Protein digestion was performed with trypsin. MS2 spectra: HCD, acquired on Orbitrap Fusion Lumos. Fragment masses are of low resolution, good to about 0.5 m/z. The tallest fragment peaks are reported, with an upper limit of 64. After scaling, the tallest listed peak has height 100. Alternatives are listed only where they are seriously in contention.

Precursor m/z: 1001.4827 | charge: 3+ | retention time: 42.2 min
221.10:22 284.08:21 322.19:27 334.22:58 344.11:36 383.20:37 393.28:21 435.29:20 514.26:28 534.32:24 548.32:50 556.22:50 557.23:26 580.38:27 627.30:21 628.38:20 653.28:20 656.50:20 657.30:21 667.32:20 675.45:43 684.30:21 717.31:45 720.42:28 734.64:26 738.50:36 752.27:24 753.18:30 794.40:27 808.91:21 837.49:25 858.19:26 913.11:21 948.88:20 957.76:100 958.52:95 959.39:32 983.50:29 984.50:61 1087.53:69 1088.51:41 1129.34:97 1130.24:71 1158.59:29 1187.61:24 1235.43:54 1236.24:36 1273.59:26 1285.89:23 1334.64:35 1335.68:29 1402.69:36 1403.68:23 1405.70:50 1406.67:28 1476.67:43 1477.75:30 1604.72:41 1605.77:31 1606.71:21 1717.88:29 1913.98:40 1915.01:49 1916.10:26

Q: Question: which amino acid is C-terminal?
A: Arginine (R)

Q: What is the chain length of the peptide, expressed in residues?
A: Length: 27 residues.

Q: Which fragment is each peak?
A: 580.38 -> y4, 717.31 -> y5 +H, 958.52 -> y8 +GAI, 1187.61 -> y10 +ND, 1334.64 -> y11 +F, 1405.70 -> y12 +A, 1476.67 -> y13 +A, 1604.72 -> y14 +Q, 1717.88 -> y15 +I, 1913.98 -> y17 +PV, 957.76 -> y17^2, 1129.34 -> y20^2 +PMD, 753.18 -> y20^3, 1235.43 -> y22^2 +PD, 1285.89 -> y23^2 +T, 221.10 -> b2 +GY, 334.22 -> b3 +I, 534.32 -> b5 +VT, 1158.59 -> a11, 959.39 -> y8 iso1, 1335.68 -> y11 iso1, 1406.67 -> y12 iso1, 1477.75 -> y13 iso1, 1605.77 -> y14 iso1, 1915.01 -> y17 iso1

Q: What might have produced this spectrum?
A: GYIVTPDPMDPVIQAAFNDGAIHEFER (99%)